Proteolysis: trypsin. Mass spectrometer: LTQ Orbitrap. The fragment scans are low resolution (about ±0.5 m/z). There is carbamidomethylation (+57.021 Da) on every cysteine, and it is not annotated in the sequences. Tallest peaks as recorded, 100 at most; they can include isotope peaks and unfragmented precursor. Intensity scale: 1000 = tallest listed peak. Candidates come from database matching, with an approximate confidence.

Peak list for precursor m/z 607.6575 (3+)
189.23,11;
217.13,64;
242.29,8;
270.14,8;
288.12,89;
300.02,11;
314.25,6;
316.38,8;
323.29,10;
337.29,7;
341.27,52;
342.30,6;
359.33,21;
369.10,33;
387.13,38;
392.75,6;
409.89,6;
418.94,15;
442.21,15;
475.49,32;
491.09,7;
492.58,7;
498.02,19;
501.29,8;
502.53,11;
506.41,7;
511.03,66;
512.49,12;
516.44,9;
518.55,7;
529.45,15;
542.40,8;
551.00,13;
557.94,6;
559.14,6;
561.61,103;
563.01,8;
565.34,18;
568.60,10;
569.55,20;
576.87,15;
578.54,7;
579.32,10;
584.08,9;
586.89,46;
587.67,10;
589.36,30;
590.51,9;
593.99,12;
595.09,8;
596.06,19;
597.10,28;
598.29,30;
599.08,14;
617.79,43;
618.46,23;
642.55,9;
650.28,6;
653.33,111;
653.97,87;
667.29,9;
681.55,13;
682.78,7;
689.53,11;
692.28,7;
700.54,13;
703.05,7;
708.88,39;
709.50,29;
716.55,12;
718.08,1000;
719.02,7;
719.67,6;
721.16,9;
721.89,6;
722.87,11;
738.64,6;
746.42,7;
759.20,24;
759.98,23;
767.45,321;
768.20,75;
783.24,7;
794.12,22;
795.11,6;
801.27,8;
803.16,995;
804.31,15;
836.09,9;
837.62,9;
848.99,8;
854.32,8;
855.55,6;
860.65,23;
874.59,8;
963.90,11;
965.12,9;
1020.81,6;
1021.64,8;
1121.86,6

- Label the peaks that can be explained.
  217.13 -> b2 | 288.12 -> b3 | 387.13 -> b4 | 475.49 -> y7^2 | 511.03 -> y8^2 | 561.61 -> y9^2 | 617.79 -> y10^2 | 653.33 -> y11^2 | 708.88 -> y12-H2O^2 | 718.08 -> y12^2 | 767.45 -> y13^2 | 794.12 -> y14-H2O^2 | 803.16 -> y14^2 | 860.65 -> y15^2

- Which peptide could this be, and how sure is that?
  - TDAVEALTALNHYQIR(+6.02) 0.99

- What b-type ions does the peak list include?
  b2, b3 and b4.

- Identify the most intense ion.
  m/z 718.08, ion y12^2, the last 12 residues (EALTALNHYQIR), charge 2+.